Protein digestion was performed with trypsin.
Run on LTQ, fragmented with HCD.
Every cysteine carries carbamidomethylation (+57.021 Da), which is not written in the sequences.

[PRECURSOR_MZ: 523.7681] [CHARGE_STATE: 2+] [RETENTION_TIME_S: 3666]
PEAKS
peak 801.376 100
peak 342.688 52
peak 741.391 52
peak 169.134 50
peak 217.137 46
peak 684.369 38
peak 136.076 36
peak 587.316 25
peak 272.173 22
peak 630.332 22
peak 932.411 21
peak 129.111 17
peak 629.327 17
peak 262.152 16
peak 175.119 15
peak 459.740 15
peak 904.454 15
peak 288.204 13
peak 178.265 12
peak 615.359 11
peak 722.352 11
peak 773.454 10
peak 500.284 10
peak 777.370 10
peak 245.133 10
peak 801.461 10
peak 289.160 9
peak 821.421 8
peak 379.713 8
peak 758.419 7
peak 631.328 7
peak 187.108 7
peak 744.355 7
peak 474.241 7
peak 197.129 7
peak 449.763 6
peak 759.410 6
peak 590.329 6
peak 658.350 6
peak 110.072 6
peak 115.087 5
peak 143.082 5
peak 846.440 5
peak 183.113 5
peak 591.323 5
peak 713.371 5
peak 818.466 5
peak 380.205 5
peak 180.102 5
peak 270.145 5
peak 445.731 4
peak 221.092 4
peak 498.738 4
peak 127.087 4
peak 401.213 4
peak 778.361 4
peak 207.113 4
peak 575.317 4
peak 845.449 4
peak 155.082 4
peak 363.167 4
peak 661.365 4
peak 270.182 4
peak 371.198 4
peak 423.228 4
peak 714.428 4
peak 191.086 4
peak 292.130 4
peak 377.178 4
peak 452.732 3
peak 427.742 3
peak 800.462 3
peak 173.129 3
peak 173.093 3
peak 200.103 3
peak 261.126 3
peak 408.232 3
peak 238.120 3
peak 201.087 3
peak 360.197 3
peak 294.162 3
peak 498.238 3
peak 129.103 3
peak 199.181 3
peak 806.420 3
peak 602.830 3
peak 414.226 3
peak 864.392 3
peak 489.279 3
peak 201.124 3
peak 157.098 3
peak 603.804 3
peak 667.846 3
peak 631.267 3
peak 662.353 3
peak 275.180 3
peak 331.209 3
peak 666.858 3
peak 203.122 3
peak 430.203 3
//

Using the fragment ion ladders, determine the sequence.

The precursor is at m/z 523.7681, its charge is 2+, and its neutral mass is 1045.522 Da.

From the C-terminus, the y series, with water plus one proton (19.018) as its origin:
y1 175.119: +156.101 = R
y3 377.178: +202.059 = a mass that would fit A + M, or D + S
y5 587.316: +210.138 = a mass that would fit L/I + P
y6 684.369: +97.053 = P
y7 741.391: +57.022 = G
y8 904.454: +163.063 = Y
The gap from the last y ion to the whole peptide (MH+) is 142.07, which corresponds to possibly A + A

From a start of one proton (1.007), the b ions read from the N-terminal end:
b2 143.082: +142.075 = possibly A + A
b4 363.167: +220.085 = a mass that would fit G + Y

Reading, N- to C-terminus: <gap 142.075>YGP<gap 210.138><gap 202.059>R (unresolved stretches are given as masses).

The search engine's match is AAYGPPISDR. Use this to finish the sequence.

142.075: AA, 142.074 by calculation
210.138: PI, 210.137 by calculation
202.059: SD, 202.059 by calculation
The peptide's calculated mass is 1045.519 Da.

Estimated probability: 0.99
Peak assignments:
115.09  a2
136.08  imm Y
143.08  b2
175.12  y1
292.13  internal AYG
294.16  y5 2+
342.69  y6 2+
363.17  b4
371.20  y7 2+
377.18  y3
452.73  y8 2+
587.32  y5
684.37  y6
741.39  y7
904.45  y8